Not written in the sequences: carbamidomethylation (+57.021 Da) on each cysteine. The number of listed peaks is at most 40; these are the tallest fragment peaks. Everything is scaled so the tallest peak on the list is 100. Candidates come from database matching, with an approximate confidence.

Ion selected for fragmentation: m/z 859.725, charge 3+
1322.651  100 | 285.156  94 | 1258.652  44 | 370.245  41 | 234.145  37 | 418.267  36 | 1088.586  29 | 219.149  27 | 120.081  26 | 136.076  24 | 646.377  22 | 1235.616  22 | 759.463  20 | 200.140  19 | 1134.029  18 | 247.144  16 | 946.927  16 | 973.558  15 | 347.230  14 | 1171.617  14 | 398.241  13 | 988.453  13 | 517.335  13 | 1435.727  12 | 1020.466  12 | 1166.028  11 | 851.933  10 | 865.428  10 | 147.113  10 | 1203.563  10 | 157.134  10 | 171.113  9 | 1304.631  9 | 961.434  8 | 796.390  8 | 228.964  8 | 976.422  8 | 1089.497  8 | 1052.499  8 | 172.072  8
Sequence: FVYQM[+15.9949]GEDRPMENVMLSEVMR
Est. probability: 90%
Intensity explained: 20%
Bond coverage: 5 of 20
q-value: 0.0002
Annotated peaks:
120.081 → immonium F
136.076 → immonium Y
219.149 → a(2)
247.144 → b(2)
796.390 → y(13)^2+
865.428 → y(7)
946.927 → y(16)^2+
988.453 → y(17)-CH4SO^2+
1020.466 → y(17)^2+
1166.028 → y(19)^2+
Further peaks fit a co-eluting peptide: IGNISM[+15.9949]DDVIEVAISK/2 at m/z 860.44, with y(1) 147.113, b(2) 171.113, y(2) 234.145, b(3) 285.156, y(3) 347.230, b(4) 398.241, y(4) 418.267, y(5) 517.335, y(6) 646.377, y(7) 759.463, b(9) 961.434, y(9) 973.558, y(10) 1088.586, b(11) 1203.563, y(11) 1235.616, y(12) 1322.651, y(13) 1435.727

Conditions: Recorded for this sample: organism: Metallosphaera javensis; material: whole cells; treatment: none (host monoculture). Digestion protease: trypsin. Setup: Orbitrap Exploris 480, HCD.